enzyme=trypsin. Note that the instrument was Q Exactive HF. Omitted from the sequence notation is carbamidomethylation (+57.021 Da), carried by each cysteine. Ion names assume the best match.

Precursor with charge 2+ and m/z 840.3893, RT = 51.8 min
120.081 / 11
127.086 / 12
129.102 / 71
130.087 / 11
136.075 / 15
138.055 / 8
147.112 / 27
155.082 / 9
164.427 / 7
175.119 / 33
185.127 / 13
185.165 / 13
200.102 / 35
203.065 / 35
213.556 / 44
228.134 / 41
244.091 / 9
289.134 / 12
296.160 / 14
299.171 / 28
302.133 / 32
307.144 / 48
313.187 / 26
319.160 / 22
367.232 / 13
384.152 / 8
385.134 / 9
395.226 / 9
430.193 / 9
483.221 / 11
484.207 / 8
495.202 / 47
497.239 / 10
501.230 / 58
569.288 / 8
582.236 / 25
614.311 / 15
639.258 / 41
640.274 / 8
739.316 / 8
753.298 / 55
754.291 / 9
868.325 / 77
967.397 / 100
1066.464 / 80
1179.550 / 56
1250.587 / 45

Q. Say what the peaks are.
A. 147.11 is y1 +K, 307.14 is y2 +C, 495.20 is y4 +GM, 582.24 is y5 +S, 639.26 is y6 +G, 753.30 is y7 +N, 868.33 is y8 +D, 967.40 is y9 +V, 484.21 is y9 2+, 1066.46 is y10 +V, 1179.55 is y11 +L, 1250.59 is y12 +A, 203.07 is b2 +SD, 302.13 is b3 +V, 430.19 is b4 +Q, 501.23 is b5 +A, 614.31 is b6 +L, 129.10 is y1-H2O, 130.09 is y1-NH3, 289.13 is y2-H2O, 483.22 is b5-H2O, 185.13 is int. AL, 200.10 is int. QA, 228.13 is int. VQ, 299.17 is int. VQA, 313.19 is int. QAL

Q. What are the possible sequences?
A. {"SDVQALVVDNGSGMCK": "99%"}

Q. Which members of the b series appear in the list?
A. b2, b3, b4, b5 and b6.

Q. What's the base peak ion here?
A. At m/z 967.397 the ion is y9, which denotes the last 9 residues (VDNGSGMCK), charge 1+.

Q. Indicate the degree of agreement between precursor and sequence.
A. With a calculated m/z of 840.3900, the error comes to -0.8 ppm.

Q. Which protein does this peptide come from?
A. Actin (DPMN_090930, A0A9D4KZI6), residues 4 to 19; the same sequence is also encoded elsewhere (other genes: 1).